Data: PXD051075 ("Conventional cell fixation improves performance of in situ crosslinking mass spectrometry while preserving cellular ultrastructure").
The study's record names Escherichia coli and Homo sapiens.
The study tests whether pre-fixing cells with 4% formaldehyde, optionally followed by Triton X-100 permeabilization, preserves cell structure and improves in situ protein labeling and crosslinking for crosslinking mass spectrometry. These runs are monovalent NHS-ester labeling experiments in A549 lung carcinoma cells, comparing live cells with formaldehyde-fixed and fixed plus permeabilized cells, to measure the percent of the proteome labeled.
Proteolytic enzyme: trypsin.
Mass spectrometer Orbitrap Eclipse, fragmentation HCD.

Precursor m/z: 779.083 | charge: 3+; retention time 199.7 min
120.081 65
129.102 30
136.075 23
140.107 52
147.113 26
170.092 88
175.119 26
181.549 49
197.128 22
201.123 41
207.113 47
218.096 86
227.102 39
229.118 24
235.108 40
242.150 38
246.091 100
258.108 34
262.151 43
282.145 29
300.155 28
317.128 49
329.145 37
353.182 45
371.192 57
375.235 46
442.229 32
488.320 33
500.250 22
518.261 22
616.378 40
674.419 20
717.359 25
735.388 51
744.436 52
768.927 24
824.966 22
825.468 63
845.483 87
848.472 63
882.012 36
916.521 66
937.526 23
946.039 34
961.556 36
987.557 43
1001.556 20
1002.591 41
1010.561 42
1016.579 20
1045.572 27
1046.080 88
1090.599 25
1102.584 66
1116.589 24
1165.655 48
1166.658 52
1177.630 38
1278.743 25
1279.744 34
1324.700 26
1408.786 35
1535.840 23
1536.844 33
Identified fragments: {"b2": 246.091, "a2": 218.096, "y18-NH3++": 1102.584, "EQI internal": 371.192, "y9 13C": 1166.658, "b3": 317.128, "y9": 1165.655, "EQI-H2O internal": 353.182, "y8": 1002.591, "AEQ internal": 329.145, "y10 13C": 1279.744, "y12 13C": 1536.844, "AEQI internal": 442.229, "y1-H2O": 129.102, "y17++": 1045.572, "y1": 147.113, "y10": 1278.743, "y12": 1535.840, "immonium Y": 136.075, "y13++": 824.966, "y5": 674.419}
Suggested sequence: NMAEQIIQEIYSQIQSK(+56.03)KK 60% or NMAEQIIQEIYSQIQSKK(+56.03)K 30%
Species: Homo sapiens | Precursor neutral mass: 2334.227 Da